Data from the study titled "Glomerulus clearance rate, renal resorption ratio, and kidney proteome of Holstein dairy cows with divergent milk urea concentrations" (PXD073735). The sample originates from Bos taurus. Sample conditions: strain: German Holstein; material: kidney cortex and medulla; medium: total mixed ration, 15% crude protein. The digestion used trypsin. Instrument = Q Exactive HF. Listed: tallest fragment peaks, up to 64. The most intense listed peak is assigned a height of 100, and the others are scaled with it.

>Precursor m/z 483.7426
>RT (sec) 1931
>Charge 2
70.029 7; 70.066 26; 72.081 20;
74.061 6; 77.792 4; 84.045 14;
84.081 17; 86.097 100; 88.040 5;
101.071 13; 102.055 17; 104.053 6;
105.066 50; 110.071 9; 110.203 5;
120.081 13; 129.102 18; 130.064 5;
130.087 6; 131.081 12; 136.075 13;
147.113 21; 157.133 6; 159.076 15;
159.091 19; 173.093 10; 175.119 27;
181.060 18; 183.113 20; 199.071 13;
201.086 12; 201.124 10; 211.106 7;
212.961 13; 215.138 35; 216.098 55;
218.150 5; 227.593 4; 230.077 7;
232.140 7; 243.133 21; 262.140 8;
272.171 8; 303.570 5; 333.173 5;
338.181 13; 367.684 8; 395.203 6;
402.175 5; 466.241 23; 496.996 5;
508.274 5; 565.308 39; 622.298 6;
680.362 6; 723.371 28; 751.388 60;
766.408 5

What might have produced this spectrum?
SQWVQYR (very high, 99%)

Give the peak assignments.
72.081 imm V | 84.045 imm Q-NH3 | 101.071 imm Q | 136.075 imm Y | 159.091 imm W | 175.119 y1 | 199.071 b2-NH3 | 216.098 b2 | 338.181 y2 | 367.684 y5-NH3 2+ | 402.175 b3 | 466.241 y3 | 565.308 y4 | 751.388 y5